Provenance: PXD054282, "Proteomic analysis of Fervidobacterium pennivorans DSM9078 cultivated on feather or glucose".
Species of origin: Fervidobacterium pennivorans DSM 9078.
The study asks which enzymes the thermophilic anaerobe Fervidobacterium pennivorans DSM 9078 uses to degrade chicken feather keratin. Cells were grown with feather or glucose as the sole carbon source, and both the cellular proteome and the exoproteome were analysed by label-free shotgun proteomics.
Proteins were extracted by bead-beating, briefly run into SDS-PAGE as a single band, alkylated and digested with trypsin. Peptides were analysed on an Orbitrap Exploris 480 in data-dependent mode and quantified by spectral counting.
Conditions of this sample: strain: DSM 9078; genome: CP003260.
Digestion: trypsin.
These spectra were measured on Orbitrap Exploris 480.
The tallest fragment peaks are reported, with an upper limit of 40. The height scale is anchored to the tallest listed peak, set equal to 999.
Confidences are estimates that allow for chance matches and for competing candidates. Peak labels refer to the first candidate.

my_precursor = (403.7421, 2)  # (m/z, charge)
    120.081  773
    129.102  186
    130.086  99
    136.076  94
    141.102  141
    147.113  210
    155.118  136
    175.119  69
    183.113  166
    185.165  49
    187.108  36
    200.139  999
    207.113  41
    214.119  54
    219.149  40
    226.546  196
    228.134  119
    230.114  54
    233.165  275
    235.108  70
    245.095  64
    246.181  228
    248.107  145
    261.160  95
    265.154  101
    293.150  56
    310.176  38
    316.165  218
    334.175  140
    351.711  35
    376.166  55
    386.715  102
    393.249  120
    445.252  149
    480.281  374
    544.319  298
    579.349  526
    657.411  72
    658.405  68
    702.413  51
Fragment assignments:
147.113: y1
246.181: y2
393.249: y3
480.281: y4
579.349: y5
228.134: b2
129.102: y1-H2O
130.086: y1-NH3
310.176: b3-NH3
200.139: a2
187.108: int VS
207.113: int SF-CO
235.108: int SF
316.165: int VSF-H2O
334.175: int VSF
120.081: imm(F)
Best match: NIVSFVK
How sure: 99%
Other candidates: none found
Error: -0.2 ppm
From protein: Polymerase/histidinol phosphatase N-terminal domain-containing protein (Ferpe_0423, H9UAM0)
Precursor neutral mass: 805.470 Da
Residues whose order the peaks leave open: N1-I2